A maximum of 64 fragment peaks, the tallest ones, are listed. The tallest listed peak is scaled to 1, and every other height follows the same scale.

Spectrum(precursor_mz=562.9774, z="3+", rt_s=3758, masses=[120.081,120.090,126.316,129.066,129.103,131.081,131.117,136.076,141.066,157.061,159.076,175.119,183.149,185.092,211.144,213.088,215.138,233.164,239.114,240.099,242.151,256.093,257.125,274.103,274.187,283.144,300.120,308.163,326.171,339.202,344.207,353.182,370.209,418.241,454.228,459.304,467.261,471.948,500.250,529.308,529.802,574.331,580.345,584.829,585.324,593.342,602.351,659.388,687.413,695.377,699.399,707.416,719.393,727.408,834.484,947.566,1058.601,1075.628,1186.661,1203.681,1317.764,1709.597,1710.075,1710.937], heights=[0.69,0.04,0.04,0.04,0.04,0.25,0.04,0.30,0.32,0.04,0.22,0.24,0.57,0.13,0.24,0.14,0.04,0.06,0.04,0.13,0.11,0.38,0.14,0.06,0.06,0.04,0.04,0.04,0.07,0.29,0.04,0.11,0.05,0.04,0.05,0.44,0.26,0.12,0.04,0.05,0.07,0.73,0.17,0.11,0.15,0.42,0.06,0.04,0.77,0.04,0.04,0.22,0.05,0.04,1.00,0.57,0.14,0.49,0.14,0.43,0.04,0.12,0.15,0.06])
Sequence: ASDPIQQLFLDK[+57.0215]VR
Est. probability: 0.90
Alternative assignments: n/a
Elemental formula: C75H123N21O23; Mass error: +0.2 ppm; Share of listed intensity explained: 84%; From protein: ATP synthase-coupling factor 6, mitochondrial (ATPsynCF6, Q24407); Location: 31-44; Protein's organism: Drosophila melanogaster; Order not shown by the fragments: A1-S2, P4-I5
Assigned peaks:
120.081,immonium F
131.081,a2+
141.066,b2-H2O+
159.076,b2+
175.119,y1+
183.149,int. PI-CO
185.092,int. DP-CO
211.144,int. PI
213.088,int. DP
242.151,int. IQ
256.093,b3-H2O+
257.125,int. QQ
274.103,b3+
274.187,y2+
300.120,int. SDP
326.171,int. DPI
339.202,int. PIQ
344.207,y5++
370.209,int. IQQ
454.228,int. DPIQ
459.304,y3+
467.261,int. PIQQ
471.948,y11+++
529.308,y8-H2O++
529.802,y8-NH3++
574.331,y4+
580.345,int. PIQQL
593.342,y9-H2O++
602.351,y9++
687.413,y5+
707.416,y11++
834.484,y6+
947.566,y7+
1058.601,y8-NH3+
1075.628,y8+
1186.661,y9-NH3+
1203.681,y9+

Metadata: Species: Drosophila melanogaster. Conditions of this sample: material: flight muscle. Proteins were subjected to digestion with trypsin. Mass spectrometer Q Exactive HF, fragmentation HCD.